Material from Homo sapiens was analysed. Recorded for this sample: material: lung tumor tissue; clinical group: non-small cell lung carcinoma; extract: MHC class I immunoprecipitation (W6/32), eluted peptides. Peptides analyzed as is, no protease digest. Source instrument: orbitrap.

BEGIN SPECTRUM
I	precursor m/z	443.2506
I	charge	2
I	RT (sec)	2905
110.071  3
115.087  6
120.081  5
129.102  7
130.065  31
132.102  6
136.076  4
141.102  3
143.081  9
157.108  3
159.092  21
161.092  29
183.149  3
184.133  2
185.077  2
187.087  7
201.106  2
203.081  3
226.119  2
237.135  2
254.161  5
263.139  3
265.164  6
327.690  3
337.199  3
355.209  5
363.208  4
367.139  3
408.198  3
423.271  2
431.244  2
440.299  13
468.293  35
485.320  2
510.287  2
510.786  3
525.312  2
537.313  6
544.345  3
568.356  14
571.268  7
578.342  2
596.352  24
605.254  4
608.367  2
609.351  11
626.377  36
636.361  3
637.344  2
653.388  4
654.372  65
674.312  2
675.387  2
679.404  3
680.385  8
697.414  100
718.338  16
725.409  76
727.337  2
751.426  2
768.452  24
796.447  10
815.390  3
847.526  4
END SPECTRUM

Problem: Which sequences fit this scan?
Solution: RPTLWAAA
How sure: 0.99

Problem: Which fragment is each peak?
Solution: 161.092 = y2+, 254.161 = b2+, 355.209 = b3+, 468.293 = b4+, 654.372 = b5+, 327.690 = b5++, 725.409 = b6+, 363.208 = b6++, 796.447 = b7+, 143.081 = y2-H2O+, 237.135 = b2-NH3+, 337.199 = b3-H2O+, 636.361 = b5-H2O+, 637.344 = b5-NH3+, 440.299 = a4+, 626.377 = a5+, 697.414 = a6+, 768.452 = a7+, 159.092 = imm W